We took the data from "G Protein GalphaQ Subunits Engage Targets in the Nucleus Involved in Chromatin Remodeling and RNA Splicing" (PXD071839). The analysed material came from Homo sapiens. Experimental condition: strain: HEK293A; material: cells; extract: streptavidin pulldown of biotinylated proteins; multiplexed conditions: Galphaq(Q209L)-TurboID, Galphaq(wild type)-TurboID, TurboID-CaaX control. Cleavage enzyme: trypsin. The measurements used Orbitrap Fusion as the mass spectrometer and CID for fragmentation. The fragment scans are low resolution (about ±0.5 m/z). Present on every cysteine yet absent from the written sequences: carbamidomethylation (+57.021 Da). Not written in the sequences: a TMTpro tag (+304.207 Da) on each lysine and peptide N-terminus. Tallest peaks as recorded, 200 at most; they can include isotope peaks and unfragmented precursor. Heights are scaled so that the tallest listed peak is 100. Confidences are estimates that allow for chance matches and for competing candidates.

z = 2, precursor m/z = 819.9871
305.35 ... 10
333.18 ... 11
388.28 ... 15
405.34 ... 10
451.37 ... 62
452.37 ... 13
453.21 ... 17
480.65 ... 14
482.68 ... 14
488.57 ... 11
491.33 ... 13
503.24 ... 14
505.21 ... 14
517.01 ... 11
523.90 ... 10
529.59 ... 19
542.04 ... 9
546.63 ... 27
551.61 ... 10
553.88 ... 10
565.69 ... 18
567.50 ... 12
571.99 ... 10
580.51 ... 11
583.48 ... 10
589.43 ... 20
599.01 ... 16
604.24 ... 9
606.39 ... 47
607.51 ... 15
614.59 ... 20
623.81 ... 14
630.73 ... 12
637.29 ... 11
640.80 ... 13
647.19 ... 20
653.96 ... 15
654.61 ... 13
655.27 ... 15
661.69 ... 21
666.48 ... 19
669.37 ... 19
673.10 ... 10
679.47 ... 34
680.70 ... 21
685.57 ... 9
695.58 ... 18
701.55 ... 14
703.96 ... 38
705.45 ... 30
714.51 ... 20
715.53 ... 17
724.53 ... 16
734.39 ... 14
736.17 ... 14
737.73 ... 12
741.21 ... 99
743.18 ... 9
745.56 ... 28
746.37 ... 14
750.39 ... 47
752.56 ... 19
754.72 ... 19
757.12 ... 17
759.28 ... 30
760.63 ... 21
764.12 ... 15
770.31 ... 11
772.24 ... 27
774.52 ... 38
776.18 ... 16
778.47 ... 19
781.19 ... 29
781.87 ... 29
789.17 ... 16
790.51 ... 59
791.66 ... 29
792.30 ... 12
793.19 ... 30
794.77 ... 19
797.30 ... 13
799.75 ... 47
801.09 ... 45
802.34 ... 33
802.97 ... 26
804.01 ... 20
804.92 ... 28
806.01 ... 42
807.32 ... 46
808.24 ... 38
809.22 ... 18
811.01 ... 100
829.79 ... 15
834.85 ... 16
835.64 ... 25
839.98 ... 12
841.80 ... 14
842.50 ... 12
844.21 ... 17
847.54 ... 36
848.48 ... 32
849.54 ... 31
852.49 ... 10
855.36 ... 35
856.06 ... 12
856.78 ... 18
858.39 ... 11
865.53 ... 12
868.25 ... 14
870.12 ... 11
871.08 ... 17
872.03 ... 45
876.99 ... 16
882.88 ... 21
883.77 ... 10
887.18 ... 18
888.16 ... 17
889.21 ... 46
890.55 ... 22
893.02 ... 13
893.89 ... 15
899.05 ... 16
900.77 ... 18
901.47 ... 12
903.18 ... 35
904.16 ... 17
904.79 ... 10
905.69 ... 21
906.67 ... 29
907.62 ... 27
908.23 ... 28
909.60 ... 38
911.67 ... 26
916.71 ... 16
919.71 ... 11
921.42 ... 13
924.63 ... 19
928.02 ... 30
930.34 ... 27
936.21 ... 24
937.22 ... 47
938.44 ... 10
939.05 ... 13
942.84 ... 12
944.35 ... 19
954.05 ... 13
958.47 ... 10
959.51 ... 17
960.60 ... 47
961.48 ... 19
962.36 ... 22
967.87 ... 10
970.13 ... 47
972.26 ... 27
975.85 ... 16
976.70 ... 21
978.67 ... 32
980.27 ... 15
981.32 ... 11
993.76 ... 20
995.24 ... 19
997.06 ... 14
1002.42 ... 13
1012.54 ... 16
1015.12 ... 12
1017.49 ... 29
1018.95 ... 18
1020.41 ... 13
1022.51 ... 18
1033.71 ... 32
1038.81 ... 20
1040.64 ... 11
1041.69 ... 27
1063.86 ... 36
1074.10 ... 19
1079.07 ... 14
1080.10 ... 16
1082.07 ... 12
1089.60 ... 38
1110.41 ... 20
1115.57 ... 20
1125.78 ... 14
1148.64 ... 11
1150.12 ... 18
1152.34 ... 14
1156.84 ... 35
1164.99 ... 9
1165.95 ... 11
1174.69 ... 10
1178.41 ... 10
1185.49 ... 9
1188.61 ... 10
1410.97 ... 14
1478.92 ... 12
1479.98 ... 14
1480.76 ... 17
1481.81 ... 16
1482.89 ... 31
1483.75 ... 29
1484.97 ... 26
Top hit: WDAIVAEVK 99%
Modified residues: only the fixed ones | Calculated monoisotopic mass: 1637.9638 Da | Error: -2.5 ppm | Explained intensity: 14% | Cleavages seen: 7 of 8 | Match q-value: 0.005 | Protein's organism: Homo sapiens
Annotated peaks: precursor-H2O 2+ 811.01, y1 451.37, b4 790.51, y4 750.39, b6 960.60, b2 606.39, b7 1089.60, y3 679.47, y7 1033.71, y5 849.54, b4 M+1 791.66, b6 M+1 961.48, b2 M+1 607.51, b1 491.33, y1 M+1 452.37, y8 1148.64, b8 1188.61